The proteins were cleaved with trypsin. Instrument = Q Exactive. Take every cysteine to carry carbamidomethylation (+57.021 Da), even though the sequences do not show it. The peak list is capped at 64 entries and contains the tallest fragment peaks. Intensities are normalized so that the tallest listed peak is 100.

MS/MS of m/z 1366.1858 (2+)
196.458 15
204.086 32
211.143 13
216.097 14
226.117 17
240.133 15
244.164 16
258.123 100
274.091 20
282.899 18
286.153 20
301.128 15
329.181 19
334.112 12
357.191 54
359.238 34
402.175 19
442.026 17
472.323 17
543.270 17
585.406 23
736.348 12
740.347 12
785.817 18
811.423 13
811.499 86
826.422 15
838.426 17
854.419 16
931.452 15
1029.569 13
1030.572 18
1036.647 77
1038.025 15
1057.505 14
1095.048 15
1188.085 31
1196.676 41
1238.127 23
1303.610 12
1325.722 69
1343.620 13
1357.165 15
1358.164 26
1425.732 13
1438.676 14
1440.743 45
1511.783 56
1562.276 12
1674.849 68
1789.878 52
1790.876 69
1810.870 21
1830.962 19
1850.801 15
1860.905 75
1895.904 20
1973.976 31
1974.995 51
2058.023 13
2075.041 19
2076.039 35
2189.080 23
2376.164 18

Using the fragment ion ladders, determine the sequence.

From precursor m/z 1366.1858 and charge 2+, the neutral mass comes to 2730.357 Da.

y ladder as read from the C-terminus, with water plus a proton (19.018) as the base:
y(n) 359.238: +340.220 = residues left unassigned
y(n) 472.323: +113.085 = L/I
y(n) 585.406: +113.083 = L/I
y(n) 811.499: +226.093 = perhaps E + P (order unknown)
y(n) 1036.647: +225.148 = perhaps K + P (order unknown)
y(n) 1196.676: +160.029 = C(+57.02)
y(n) 1325.722: +129.046 = E
y(n) 1440.743: +115.021 = D
y(n) 1511.783: +71.040 = A
y(n) 1674.849: +163.066 = Y
y(n) 1789.878: +115.029 = D
y(n) 1860.905: +71.027 = A
y(n) 1973.976: +113.071 = L/I
y(n) 2075.041: +101.065 = T
y(n) 2189.080: +114.039 = N
Gap from the last y ion to MH+: 542.28 = residues left unassigned

b ions: N-terminus first, starting mass one proton (1.007):
b2 258.123: +257.116 = perhaps A + W, or E + Q (order unknown)
b3 357.191: +99.068 = V
b4 543.270: +186.079 = W
b(n) 1057.505: +514.235 = residues left unassigned

That gives <257.116>VWNTLADYADEC<225.148><226.093>LL<340.220>; these steps do not settle the rest. Any L could be I.

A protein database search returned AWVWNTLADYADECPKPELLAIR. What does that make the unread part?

- AW: calculated 257.116, observed 257.116
- PK: calculated 225.148, observed 225.148
- PE: calculated 226.095, observed 226.093
- AIR: calculated 340.222, observed 340.220
Calculated mass 2730.348 Da; observed 2730.357 Da.

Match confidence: 99%
Peak labels: NT internal = 216.097, b2 = 258.123, WV internal = 286.153, WN internal = 301.128, NTL internal = 329.181, b3 = 357.191, y3 = 359.238, WNT internal = 402.175, y4 = 472.323, b4 = 543.270, y5 = 585.406, b6-H2O = 740.347, y7 = 811.499, b7-NH3 = 854.419, y9 = 1036.647, y18^2+ = 1038.025, b9 = 1057.505, y19^2+ = 1095.048, y20^2+ = 1188.085, y10 = 1196.676, y11 = 1325.722, precursor-H2O^2+ = 1357.165, y12 = 1440.743, y13 = 1511.783, y14 = 1674.849, y15 = 1789.878, y15 M+1 = 1790.876, y16 = 1860.905, y17 = 1973.976, y17 M+1 = 1974.995, y18-NH3 = 2058.023, y18 = 2075.041, y18 M+1 = 2076.039, y19 = 2189.080